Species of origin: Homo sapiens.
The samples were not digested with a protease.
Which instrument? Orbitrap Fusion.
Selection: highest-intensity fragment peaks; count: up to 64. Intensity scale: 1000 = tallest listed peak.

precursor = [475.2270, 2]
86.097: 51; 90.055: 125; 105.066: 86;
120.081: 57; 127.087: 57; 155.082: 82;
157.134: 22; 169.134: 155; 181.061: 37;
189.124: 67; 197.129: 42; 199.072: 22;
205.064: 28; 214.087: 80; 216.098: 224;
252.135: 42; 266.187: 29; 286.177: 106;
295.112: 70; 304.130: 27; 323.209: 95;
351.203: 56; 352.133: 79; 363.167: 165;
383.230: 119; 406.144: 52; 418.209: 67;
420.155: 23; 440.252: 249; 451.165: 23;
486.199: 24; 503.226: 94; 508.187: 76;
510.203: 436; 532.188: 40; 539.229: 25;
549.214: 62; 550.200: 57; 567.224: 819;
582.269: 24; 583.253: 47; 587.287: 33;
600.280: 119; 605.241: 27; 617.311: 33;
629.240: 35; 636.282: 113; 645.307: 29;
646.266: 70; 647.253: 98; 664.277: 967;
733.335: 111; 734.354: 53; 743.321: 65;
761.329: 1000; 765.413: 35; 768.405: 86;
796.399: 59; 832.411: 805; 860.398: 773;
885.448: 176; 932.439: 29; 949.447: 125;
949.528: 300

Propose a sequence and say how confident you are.
SQFM[Oxidation]GPPVA
Assignment confidence: very strong, 99%
Other possibilities: none

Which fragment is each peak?
y1 90.055
y2 189.124
y3 286.177
y4 383.230
y5 440.252
y6 587.287
y7 734.354
b2 216.098
b3 363.167
b4 510.203
b5 567.224
b6 664.277
b7 761.329
b8 860.398
b2-NH3 199.072
b5-CH4SO 503.226
b5-H2O 549.214
b5-NH3 550.200
b6-CH4SO 600.280
b6-H2O 646.266
b6-NH3 647.253
b7-H2O 743.321
b8-CH4SO 796.399
a5 539.229
a6 636.282
a7 733.335
p 949.447
internal-GP-CO 127.087
internal-GP 155.082
internal-PV-CO 169.134
internal-PV 197.129
internal-M[Oxidation]G 205.064
internal-GPP 252.135
internal-FM[Oxidation] 295.112
internal-GPPV 351.203
internal-FM[Oxidation]G 352.133
Imm-F 120.081